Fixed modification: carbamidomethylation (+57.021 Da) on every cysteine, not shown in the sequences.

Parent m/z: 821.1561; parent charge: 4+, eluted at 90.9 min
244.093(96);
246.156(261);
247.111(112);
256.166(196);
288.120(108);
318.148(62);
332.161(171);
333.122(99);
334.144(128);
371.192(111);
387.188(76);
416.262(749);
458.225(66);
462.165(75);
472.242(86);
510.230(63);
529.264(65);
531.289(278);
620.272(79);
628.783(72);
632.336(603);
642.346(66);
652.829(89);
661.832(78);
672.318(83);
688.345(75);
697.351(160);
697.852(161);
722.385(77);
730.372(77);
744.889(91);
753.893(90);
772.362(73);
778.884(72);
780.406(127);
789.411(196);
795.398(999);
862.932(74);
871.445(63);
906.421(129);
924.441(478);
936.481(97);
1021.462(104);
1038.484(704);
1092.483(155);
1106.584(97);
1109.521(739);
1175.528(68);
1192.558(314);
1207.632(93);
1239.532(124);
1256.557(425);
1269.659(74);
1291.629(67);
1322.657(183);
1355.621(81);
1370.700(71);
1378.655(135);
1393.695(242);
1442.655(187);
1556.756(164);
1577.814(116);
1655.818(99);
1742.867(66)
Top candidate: AIADTGLDVLVHATEAYVSVM[Oxidation]ANEYTDGLAR [very high]
PTMs: oxidation on M21
Chemical formula: C142H225N37O50S
Matched intensity: 74%
Neutral mass: 3280.595 Da
Fragment annotation:
244.093(96) int NE;
246.156(261) y2;
247.111(112) int VM[Oxidation];
256.166(196) b3;
288.120(108) int ADT;
318.148(62) int VM[Oxidation]A;
332.161(171) none;
333.122(99) int M[Oxidation]AN;
334.144(128) int SVM[Oxidation];
371.192(111) b4;
387.188(76) int DTGL;
416.262(749) y4;
458.225(66) none;
462.165(75) int M[Oxidation]ANE;
472.242(86) b5;
510.230(63) none;
529.264(65) b6;
531.289(278) y5;
620.272(79) y11-NH3(2+);
628.783(72) y11(2+);
632.336(603) y6;
642.346(66) b7;
652.829(89) none;
661.832(78) none;
672.318(83) none;
688.345(75) none;
697.351(160) none;
697.852(161) none;
722.385(77) none;
730.372(77) none;
744.889(91) b15-H2O(2+);
753.893(90) b15(2+);
772.362(73) none;
778.884(72) none;
780.406(127) b16-H2O(2+);
789.411(196) b16(2+);
795.398(999) y7;
862.932(74) none;
871.445(63) none;
906.421(129) none;
924.441(478) y8;
936.481(97) none;
1021.462(104) y9-NH3;
1038.484(704) y9;
1092.483(155) none;
1106.584(97) none;
1109.521(739) y10;
1175.528(68) none;
1192.558(314) y11-CH4SO;
1207.632(93) none;
1239.532(124) y11-NH3;
1256.557(425) y11;
1269.659(74) none;
1291.629(67) y12-CH4SO;
1322.657(183) none;
1355.621(81) y12;
1370.700(71) none;
1378.655(135) y13-CH4SO;
1393.695(242) none;
1442.655(187) y13;
1556.756(164) none;
1577.814(116) b16;
1655.818(99) none;
1742.867(66) none

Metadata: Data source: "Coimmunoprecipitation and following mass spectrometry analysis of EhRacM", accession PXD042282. The sample material stems from Entamoeba histolytica HM-1:IMSS. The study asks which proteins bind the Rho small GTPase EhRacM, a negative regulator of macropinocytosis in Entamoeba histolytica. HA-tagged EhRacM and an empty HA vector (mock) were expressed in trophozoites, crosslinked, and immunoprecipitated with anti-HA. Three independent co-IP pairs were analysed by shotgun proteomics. The digest was prepared with trypsin. Data were collected on Orbitrap Fusion Lumos.